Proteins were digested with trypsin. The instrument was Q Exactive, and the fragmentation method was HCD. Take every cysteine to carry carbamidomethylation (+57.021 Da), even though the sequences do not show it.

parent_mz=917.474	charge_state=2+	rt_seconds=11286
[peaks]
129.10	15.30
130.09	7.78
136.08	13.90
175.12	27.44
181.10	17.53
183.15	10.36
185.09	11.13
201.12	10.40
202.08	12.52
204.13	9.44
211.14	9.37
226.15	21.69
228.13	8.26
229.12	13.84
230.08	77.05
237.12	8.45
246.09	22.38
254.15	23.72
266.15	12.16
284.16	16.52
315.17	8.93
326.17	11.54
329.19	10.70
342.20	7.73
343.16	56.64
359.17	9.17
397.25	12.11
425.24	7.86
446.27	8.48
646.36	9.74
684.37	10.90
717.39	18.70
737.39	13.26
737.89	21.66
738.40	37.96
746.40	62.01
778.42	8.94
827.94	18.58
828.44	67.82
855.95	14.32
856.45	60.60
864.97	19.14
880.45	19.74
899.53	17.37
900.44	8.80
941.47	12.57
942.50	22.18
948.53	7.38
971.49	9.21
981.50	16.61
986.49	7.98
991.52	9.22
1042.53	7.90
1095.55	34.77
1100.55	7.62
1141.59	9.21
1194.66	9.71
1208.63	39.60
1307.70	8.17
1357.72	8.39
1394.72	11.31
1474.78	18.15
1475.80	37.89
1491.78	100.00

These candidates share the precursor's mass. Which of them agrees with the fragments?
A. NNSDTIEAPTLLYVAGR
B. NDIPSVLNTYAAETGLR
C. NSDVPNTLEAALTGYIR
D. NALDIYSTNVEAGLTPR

NDIPSVLNTYAAETGLR, labeled B. Matching b and y ions: 1 for A, 14 for B, 2 for C and 1 for D.

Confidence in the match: high
Labelled peaks:
| m/z | ion |
|---|---|
| 175.12 | y1+ |
| 446.27 | y4+ |
| 646.36 | y6+ |
| 717.39 | y7+ |
| 880.45 | y8+ |
| 981.50 | y9+ |
| 1095.55 | y10+ |
| 1208.63 | y11+ |
| 1307.70 | y12+ |
| 1394.72 | y13+ |
| 1491.78 | y14+ |
| 746.40 | y14++ |
| 230.08 | b2+ |
| 343.16 | b3+ |
| 737.39 | y14-H2O++ |
| 202.08 | a2+ |
| 315.17 | a3+ |
| 183.15 | internal IP-CO |
| 185.09 | internal PS |
| 201.12 | internal DI-CO |
| 211.14 | internal IP |
| 228.13 | internal LN |
| 229.12 | internal DI |
| 266.15 | internal PSV-H2O |
| 284.16 | internal PSV |
| 326.17 | internal DIP |
| 397.25 | internal IPSV |
| 136.08 | imm. Y |
| 737.89 | y14-H2O++ isotope |